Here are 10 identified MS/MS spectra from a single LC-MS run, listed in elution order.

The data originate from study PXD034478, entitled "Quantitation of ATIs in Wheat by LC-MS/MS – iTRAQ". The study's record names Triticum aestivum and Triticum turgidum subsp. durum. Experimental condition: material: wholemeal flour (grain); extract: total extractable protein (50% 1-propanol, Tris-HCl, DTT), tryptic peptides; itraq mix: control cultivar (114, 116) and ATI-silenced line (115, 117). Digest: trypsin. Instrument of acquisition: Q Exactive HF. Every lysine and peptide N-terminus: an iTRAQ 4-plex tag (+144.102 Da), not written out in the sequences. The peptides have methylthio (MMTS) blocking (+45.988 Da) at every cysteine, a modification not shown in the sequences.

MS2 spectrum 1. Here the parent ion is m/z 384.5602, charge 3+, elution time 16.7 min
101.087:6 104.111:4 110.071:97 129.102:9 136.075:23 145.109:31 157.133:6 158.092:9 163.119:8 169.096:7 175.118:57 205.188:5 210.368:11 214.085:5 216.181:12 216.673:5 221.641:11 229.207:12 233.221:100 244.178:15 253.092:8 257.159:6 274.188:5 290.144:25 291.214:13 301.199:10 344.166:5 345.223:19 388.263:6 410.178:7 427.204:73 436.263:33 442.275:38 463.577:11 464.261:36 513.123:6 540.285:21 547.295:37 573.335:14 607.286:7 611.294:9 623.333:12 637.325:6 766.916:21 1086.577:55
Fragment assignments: imm. H 110.07; whole tag 145.11; y1-NH3 158.09; y1 175.12; a1 216.18; y4++ 221.64; b1 244.18; y2-NH3 257.16; y2 274.19; y3 345.22; y4 442.28; b4 573.34
Putative IDs:
1. VISEHPAVR: 99%
Elemental formula: C48[13C]3H86N15[15N]O14; Matched intensity: 34%; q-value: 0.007; Stretches of unproven order: I2-E4
Probably co-isolated: VGYM(+15.99)LHDR, charge 3, m/z 384.20; its peaks: y2 290.14; b2 301.20; y3 427.20; b3 464.26; y4 540.29; b4 611.29

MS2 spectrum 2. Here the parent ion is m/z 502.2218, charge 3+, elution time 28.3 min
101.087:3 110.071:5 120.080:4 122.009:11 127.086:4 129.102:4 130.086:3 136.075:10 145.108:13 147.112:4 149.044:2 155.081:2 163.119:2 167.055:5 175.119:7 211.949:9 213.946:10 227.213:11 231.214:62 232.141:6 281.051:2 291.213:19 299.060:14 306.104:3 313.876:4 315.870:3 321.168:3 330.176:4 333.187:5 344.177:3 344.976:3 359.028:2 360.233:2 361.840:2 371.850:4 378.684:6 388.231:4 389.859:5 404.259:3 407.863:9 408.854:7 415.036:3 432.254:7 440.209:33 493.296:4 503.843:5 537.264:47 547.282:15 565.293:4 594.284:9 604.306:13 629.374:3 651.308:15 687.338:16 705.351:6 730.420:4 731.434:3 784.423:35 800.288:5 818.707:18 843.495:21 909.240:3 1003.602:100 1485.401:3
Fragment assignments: whole tag 145.11; b1 232.14; y1 291.21; b2 333.19; a3 404.26; b3 432.25; y2 440.21; y3 537.26; b4 547.28; y4 594.28; b5 604.31; y5 651.31; b6-H2O 687.34; b6 705.35
Putative IDs:
1. STVDGTCGGPCK: 99%
Elemental formula: C53[13C]6H101N15[15N]2O20S4; Matched intensity: 31%; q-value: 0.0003; Stretches of unproven order: none

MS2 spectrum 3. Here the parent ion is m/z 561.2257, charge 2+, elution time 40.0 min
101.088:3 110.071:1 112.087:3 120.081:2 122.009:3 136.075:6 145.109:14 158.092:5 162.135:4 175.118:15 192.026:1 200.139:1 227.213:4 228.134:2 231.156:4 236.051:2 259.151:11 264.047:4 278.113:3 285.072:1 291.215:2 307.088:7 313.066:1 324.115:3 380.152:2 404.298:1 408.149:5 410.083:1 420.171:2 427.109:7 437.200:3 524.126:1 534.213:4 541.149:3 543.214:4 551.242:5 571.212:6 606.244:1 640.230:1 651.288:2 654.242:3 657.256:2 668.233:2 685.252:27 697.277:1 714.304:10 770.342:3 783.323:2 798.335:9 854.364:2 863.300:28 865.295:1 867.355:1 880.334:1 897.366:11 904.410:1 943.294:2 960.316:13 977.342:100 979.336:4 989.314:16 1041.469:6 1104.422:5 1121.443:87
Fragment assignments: imm. R-NH3 112.09; imm. Y 136.08; whole tag 145.11; y1-NH3 158.09; y1 175.12; a1 231.16; b1 259.15; y2-NH3 307.09; y2 324.12; a2 380.15; b2 408.15; y3-NH3 420.17; int. CYN 427.11; y3 437.20; y4-NH3 534.21; a3 543.21; y4 551.24; b3 571.21; a4 657.26; b4-NH3 668.23; b4 685.25; y5-NH3 697.28; y5 714.30; a5 770.34; b5 798.34; y6 863.30; prec 1121.44
Putative IDs:
1. NCYNLCR: 99%
Elemental formula: C41[13C]3H72N13[15N]O12S4; Matched intensity: 56%; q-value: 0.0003; Stretches of unproven order: none

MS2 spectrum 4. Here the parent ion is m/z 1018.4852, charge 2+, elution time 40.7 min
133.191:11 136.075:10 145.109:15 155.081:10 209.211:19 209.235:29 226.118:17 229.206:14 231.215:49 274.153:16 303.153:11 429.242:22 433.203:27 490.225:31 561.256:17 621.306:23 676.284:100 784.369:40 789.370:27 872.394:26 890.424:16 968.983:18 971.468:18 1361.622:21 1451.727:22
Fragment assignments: whole tag 145.11; b1 274.15; y3 433.20; b3 490.23; b4 561.26; b5 676.28; b6 789.37; b7 890.42; b8-H2O 971.47
Putative IDs:
1. ETDADITVAALPM(+15.99)DEER: 90%
Elemental formula: C81[13C]3H138N21[15N]O34S; Matched intensity: 44%; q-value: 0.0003; Stretches of unproven order: T2-D3, V8-D14, E15-R17

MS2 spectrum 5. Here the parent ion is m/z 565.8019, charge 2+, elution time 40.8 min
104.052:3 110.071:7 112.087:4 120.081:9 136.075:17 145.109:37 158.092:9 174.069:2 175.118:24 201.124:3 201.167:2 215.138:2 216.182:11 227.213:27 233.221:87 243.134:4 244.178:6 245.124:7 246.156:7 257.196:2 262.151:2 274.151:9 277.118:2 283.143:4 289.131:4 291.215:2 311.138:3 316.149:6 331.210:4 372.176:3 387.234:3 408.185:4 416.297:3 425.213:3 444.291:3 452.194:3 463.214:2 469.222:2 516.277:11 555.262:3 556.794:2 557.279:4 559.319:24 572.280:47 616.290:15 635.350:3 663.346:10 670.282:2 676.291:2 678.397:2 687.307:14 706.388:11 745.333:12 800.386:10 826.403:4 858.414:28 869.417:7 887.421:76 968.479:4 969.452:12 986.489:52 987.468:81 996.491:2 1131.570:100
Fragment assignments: imm. R-NH3 112.09; imm. F 120.08; imm. Y 136.08; whole tag 145.11; y1-NH3 158.09; y1 175.12; a1 216.18; b1 244.18; y2-NH3 245.12; y2 262.15; int. SLD 316.15; b2 331.21; y3-NH3 408.19; a3 416.30; y3 425.21; b3 444.29; int. SLDF 463.21; y4-NH3 555.26; prec-H2O++ 556.79; prec-NH3++ 557.28; b4 559.32; y4 572.28; y5-NH3 670.28; y5 687.31; b5 706.39; y6 800.39; y7-H2O 869.42; y7 887.42
Putative IDs:
1. VSLDFYSR: 99%
Elemental formula: C49[13C]3H79N12[15N]O15; Matched intensity: 40%; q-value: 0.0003; Stretches of unproven order: none
Probably co-isolated: ELEFYMR, charge 2, m/z 566.29; its peaks: b2 387.23; y3 469.22; b3 516.28; y4 616.29; b4 663.35; y5 745.33; b5 826.40; y6 858.41

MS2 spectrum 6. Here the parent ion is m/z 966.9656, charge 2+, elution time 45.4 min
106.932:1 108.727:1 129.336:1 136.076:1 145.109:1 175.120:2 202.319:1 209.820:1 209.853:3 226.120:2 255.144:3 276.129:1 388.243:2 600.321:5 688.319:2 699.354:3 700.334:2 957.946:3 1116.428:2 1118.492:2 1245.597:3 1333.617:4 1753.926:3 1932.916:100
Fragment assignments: whole tag 145.11; y1 175.12; y2-NH3 255.14; b2 388.24; b4 600.32; y6 688.32; prec-H2O++ 957.95; b10 1245.60; y12 1333.62; prec 1932.92
Putative IDs:
1. SRPDQSGLMELPGCPR: 90%
Elemental formula: C76[13C]3H133N24[15N]O25S3; Matched intensity: 82%; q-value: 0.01; Stretches of unproven order: S1-R2, P3-D4, Q5-E10, L11-P15

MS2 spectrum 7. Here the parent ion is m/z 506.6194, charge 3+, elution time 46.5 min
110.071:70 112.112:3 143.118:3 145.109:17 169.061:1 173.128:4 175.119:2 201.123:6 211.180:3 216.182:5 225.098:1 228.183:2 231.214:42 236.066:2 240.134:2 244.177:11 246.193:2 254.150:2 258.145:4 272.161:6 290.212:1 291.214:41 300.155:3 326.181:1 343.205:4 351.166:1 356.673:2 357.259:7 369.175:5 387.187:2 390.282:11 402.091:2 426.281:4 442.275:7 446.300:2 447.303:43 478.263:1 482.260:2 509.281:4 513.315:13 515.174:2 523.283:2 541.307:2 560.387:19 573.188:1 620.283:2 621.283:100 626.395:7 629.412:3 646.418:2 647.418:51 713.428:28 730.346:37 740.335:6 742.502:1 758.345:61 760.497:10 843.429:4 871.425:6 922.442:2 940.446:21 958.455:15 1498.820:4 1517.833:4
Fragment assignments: imm. H 110.07; whole tag 145.11; int. LS-CO 173.13; int. LS 201.12; a1 216.18; int. SLG-H2O 240.13; b1 244.18; int. SLG 258.15; y1 291.21; b2 357.26; y2 390.28; int. CDH 402.09; y3 447.30; a3 478.26; int. ICDH 515.17; y4 560.39; b4 621.28; y5-H2O 629.41; y5 647.42; a5 730.35; b5-H2O 740.34; b5 758.35; y6 760.50; a6 843.43; b6 871.43; b7-H2O 940.45; b7 958.46; prec 1517.83
Putative IDs:
1. VICDHLSLGVK: 99%
Elemental formula: C61[13C]6H116N16[15N]2O17S2; Matched intensity: 76%; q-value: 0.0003; Stretches of unproven order: C3-D4

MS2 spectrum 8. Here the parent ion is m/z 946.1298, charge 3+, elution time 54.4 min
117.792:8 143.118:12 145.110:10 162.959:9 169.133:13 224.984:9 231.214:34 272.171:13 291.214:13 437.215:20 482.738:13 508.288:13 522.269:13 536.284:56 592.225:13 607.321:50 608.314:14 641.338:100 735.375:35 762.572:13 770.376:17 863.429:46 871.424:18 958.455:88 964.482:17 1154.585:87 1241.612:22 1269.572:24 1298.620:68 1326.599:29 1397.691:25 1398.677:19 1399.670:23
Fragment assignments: whole tag 145.11; y2 272.17; b2 437.22; a3 508.29; b3 536.28; b4 607.32; y6 641.34; b5 735.38; y7 770.38; b6 863.43; y8 871.42; y9 958.46; b7 964.48; y11 1154.59; y12 1241.61; b10 1269.57; y13 1298.62; b11 1326.60; y14 1397.69
Putative IDs:
1. EYVAQQTCGVGIVGSPVSTEPGNTPR: 99%
Elemental formula: C117[13C]3H194N33[15N]O41S2; Matched intensity: 78%; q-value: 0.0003; Stretches of unproven order: E1-Y2, C8-V10, P16-V17, P21-T24, P25-R26

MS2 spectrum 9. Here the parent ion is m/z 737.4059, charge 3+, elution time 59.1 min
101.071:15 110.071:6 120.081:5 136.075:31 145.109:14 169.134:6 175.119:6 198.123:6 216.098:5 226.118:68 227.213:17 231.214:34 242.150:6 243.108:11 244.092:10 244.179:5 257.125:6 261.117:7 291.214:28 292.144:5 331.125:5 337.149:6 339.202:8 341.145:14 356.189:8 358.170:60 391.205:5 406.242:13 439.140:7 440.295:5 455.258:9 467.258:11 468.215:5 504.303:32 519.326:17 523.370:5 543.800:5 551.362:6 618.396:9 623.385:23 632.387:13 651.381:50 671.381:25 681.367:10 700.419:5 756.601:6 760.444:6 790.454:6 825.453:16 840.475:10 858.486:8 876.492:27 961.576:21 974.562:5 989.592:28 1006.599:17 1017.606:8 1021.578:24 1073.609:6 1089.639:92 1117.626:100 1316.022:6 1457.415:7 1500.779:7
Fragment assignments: imm. Q 101.07; imm. Y 136.08; whole tag 145.11; y1 291.21; b1 292.14; y2 406.24; y3 519.33; y4 618.40; b5 700.42; b7-H2O 840.48; b7 858.49; y7 974.56
Putative IDs:
1. M(+15.99)VIPVGTYSQDLQVIDK: 99%
Elemental formula: C93[13C]6H164N22[15N]2O30S; Matched intensity: 15%; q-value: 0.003; Stretches of unproven order: V2-V5, G6-T7, Y8-Q10, D11-Q13

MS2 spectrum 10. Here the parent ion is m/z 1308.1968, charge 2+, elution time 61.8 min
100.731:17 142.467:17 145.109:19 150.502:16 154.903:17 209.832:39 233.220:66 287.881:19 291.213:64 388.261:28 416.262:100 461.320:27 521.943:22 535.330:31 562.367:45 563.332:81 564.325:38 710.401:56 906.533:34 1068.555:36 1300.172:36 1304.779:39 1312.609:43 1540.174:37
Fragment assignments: whole tag 145.11; y1 291.21; a3 388.26; b3 416.26; y3 461.32; y4 562.37; b4 563.33; b5 710.40; y8 906.53; b8 1068.56; y12 1304.78
Putative IDs:
1. GTIFFTQEGEGPTTVTGSVTGLK: 90%
Elemental formula: C111[13C]6H187N27[15N]2O38; Matched intensity: 57%; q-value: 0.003; Stretches of unproven order: G1-I3, T6-E8, G9-G11, P12-V15, T16-V19, G21-L22